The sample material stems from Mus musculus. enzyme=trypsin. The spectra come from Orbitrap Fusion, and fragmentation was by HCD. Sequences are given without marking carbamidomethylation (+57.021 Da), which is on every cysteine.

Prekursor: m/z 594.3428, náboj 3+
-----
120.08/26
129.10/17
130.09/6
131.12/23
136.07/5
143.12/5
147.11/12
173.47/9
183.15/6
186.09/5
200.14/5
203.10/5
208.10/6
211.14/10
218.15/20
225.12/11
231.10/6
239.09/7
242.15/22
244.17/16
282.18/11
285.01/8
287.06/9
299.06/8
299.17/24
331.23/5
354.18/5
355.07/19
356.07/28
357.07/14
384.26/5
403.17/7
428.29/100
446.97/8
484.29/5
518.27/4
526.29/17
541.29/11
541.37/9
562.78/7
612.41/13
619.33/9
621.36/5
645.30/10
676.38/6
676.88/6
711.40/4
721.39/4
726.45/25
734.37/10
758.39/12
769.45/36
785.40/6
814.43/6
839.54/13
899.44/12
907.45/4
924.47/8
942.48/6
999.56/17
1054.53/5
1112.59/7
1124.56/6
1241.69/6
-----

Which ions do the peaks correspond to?
147.11 is y1 | 218.15 is y2 | 331.23 is y3 | 428.29 is y4 | 541.37 is y5 | 612.41 is y6 | 726.45 is y7 | 839.54 is y8 | 999.56 is y9 | 1241.69 is y10 | 621.36 is y10²⁺ | 242.15 is b2 | 299.17 is b3 | 942.48 is b7 | 129.10 is y1-H2O | 130.09 is y1-NH3 | 200.14 is y2-H2O | 676.88 is y11-NH3²⁺ | 225.12 is b2-NH3 | 924.47 is b7-H2O | 183.15 is internal IP-CO | 186.09 is internal QG | 211.14 is internal IP | 282.18 is internal AIP | 403.17 is internal K[+114.0429]C | 484.29 is internal IQK[+114.0429]

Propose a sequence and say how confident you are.
LQGIQK[+114.0429]CINAIPLAK (99%)

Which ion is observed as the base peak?
Ion y4 is the peak at m/z 428.29: the last 4 residues (PLAK), charge 1+.